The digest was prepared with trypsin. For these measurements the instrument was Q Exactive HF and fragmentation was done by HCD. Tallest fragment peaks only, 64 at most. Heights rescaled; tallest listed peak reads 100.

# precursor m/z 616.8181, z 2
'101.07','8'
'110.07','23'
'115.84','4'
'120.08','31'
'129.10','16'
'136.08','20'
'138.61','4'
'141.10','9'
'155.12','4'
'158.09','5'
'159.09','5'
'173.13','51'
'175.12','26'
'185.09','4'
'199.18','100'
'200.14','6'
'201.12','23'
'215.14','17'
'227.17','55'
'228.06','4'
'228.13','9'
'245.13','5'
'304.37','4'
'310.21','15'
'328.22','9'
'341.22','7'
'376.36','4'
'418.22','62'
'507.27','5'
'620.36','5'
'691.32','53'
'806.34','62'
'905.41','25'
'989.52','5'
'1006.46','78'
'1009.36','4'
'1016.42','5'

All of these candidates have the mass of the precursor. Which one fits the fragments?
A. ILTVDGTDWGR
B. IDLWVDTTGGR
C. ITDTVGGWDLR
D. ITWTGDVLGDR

A - ILTVDGTDWGR. Number of matched b and y ions: 8 for A, 1 for B, 2 for C and 2 for D.

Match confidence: 0.99
Labelled peaks:
175.12: y(1)
418.22: y(3)
691.32: y(6)
806.34: y(7)
905.41: y(8)
1006.46: y(9)
227.17: b(2)
328.22: b(3)
158.09: y(1)-NH3
310.21: b(3)-H2O
199.18: a(2)
173.13: int. TV-CO
201.12: int. TV
215.14: int. LT
159.09: immonium W